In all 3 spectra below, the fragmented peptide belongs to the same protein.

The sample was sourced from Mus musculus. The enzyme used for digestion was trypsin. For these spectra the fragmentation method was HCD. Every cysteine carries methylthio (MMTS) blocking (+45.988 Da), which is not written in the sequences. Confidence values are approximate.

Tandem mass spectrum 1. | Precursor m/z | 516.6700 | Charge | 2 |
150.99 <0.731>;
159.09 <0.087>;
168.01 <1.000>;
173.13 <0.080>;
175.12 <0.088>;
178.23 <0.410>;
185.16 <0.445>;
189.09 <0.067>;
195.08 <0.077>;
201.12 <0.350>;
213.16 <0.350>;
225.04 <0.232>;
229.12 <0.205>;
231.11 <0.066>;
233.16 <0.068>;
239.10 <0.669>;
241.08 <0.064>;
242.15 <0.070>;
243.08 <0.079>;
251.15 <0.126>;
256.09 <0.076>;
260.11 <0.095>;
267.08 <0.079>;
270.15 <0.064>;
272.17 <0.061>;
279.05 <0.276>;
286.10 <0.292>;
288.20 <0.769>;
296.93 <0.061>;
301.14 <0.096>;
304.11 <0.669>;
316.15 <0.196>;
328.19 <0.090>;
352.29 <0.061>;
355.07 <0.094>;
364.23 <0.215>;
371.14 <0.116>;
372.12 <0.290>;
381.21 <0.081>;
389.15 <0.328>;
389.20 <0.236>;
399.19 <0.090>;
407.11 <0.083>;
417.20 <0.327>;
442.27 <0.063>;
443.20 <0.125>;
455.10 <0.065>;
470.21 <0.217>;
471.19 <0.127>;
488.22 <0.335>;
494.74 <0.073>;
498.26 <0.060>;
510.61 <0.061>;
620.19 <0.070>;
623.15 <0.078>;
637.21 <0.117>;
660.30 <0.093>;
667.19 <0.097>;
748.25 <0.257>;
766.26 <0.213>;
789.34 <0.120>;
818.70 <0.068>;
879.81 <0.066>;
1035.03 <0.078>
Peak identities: 168.01 [y1] | 243.08 [b2-NH3] | 260.11 [b2] | 267.08 [y2] | 371.14 [b3-H2O] | 372.12 [b3-NH3] | 389.15 [b3] | 470.21 [b4-H2O] | 471.19 [b4-NH3] | 488.22 [b4] | 620.19 [b5-NH3] | 637.21 [b5] | 748.25 [b6-H2O] | 766.26 [b6]
Ranked matches:
* QMEVCEVC (prob. 99%)

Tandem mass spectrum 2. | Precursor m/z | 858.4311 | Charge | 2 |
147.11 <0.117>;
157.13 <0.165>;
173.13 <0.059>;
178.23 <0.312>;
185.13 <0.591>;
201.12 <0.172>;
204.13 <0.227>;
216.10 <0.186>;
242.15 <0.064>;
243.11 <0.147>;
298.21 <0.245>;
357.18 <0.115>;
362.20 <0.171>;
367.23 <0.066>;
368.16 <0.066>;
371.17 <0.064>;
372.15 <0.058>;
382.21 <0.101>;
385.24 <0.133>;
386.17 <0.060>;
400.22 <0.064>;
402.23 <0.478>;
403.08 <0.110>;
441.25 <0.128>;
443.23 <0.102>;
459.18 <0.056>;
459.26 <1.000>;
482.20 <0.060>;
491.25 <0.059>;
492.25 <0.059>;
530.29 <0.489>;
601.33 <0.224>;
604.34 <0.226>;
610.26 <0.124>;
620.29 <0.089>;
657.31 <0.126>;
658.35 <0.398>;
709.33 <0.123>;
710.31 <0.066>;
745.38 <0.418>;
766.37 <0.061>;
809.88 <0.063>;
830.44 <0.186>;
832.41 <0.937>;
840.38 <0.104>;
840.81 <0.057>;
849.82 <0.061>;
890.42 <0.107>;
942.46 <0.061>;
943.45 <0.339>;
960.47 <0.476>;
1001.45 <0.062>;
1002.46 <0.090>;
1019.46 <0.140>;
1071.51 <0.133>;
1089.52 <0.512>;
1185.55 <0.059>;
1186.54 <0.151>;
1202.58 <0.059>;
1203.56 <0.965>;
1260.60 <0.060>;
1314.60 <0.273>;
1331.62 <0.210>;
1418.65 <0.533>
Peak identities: 147.11 [y1] | 157.13 [a2] | 173.13 [int. LS-CO] | 185.13 [b2] | 201.12 [int. LS] | 204.13 [y2] | 216.10 [int. SQ] | 243.11 [int. QN] | 298.21 [b3] | 367.23 [b4-H2O] | 372.15 [int. QNQ[Deamidated]] | 385.24 [b4] | 400.22 [int. ALSQ] | 402.23 [y4] | 441.25 [y5-H2O] | 443.23 [int. LSQN] | 459.18 [int. SQNQ[Deamidated]] | 459.26 [y5] | 530.29 [y6] | 601.33 [y7] | 657.31 [y14-H2O^2] | 658.35 [y8] | 745.38 [y9] | 766.37 [y16^2] | 832.41 [y10] | 942.46 [y11-H2O] | 943.45 [y11-NH3] | 960.47 [y11] | 1071.51 [y12-H2O] | 1089.52 [y12] | 1185.55 [y13-H2O] | 1186.54 [y13-NH3] | 1203.56 [y13] | 1331.62 [y14] | 1418.65 [y15]
Ranked matches:
* LALSQNQ[Deamidated]QSSGAAGPTGK (prob. 85%)
* LALSQN[Deamidated]QQSSGAAGPTGK (prob. 10%)
Localization is not certain.

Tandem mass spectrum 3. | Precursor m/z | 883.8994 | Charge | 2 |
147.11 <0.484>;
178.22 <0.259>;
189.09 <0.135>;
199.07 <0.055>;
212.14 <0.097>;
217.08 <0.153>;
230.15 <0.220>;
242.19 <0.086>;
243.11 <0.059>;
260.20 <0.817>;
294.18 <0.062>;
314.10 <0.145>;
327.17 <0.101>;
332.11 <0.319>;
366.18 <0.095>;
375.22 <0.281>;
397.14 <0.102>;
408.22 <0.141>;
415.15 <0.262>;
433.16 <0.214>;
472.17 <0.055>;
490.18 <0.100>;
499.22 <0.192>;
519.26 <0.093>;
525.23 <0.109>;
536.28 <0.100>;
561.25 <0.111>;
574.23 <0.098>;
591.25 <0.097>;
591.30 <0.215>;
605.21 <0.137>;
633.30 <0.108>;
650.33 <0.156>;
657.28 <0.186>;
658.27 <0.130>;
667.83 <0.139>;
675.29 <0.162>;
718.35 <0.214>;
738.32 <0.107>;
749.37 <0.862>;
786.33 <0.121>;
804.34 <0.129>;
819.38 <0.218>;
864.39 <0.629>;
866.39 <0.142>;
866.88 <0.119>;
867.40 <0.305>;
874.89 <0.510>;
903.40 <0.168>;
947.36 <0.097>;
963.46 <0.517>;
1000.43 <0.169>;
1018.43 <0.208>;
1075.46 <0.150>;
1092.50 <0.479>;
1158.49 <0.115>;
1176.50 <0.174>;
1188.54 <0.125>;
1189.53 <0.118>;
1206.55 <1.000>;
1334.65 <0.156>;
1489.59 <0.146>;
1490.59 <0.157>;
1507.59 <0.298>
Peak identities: 147.11 [y1] | 189.09 [a2] | 199.07 [b2-H2O] | 212.14 [int. TK-H2O] | 217.08 [b2] | 230.15 [int. TK] | 242.19 [y2-H2O] | 260.20 [y2] | 314.10 [b3-H2O] | 332.11 [b3] | 375.22 [y3] | 415.15 [b4-H2O] | 433.16 [b4] | 561.25 [b5] | 591.30 [y5] | 657.28 [b6-H2O] | 658.27 [b6-NH3] | 667.83 [y12^2] | 675.29 [b6] | 718.35 [y13^2] | 749.37 [y7] | 786.33 [b7-H2O] | 804.34 [b7] | 819.38 [y15^2] | 864.39 [y8] | 874.89 [p-H2O^2] | 903.40 [b8] | 963.46 [y9] | 1000.43 [b9-H2O] | 1018.43 [b9] | 1075.46 [b10] | 1092.50 [y10] | 1158.49 [b11-H2O] | 1176.50 [b11] | 1188.54 [y11-H2O] | 1189.53 [y11-NH3] | 1206.55 [y11] | 1334.65 [y12] | 1489.59 [b14-H2O] | 1490.59 [b14-NH3] | 1507.59 [b14]
Ranked matches:
* ESDTKNEVN[Deamidated]GTSEDIK (prob. 99%)

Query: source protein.
Luc7-like protein 3 (Luc7l3, Q5SUF2).

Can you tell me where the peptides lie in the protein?
LALSQNQQSSGAAGPTGK (107-124), QMEVCEVC (188-195), ESDTKNEVNGTSEDIK (409-424).

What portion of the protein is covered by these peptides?
42 of 432 residues, which is 10%.